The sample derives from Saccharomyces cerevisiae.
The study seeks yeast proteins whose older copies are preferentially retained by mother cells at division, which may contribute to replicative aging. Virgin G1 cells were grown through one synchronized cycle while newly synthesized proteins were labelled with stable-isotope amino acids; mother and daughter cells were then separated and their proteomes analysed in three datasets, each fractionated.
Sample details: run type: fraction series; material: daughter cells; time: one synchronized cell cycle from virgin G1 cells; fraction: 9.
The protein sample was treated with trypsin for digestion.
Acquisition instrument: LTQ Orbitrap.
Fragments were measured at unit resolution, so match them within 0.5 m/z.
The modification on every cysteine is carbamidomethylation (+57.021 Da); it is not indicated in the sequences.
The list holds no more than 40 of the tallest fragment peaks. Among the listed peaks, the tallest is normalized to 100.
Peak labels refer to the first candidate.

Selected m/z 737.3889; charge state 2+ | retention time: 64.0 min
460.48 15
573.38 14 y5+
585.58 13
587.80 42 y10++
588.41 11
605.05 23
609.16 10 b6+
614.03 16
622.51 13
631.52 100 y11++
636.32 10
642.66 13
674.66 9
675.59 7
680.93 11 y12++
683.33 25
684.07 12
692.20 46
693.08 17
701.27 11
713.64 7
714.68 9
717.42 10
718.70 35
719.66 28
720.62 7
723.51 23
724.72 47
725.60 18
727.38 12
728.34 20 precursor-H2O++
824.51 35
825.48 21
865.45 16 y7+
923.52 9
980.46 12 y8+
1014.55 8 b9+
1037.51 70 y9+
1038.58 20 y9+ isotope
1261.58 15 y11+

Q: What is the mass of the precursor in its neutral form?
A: With 1.00728 as the proton mass, (m/z − 1.00728) × 2 = 1472.763 Da.

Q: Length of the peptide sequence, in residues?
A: 13 residues in total.

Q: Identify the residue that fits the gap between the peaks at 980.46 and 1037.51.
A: The interval measures 57.05 and matches glycine (G), residue mass 57.02.

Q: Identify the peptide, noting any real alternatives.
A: IVSHGDEYISVVR
Est. probability: 0.99

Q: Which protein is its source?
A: Decapping nuclease RAI1 (RAI1, P53063), residues 196 to 208.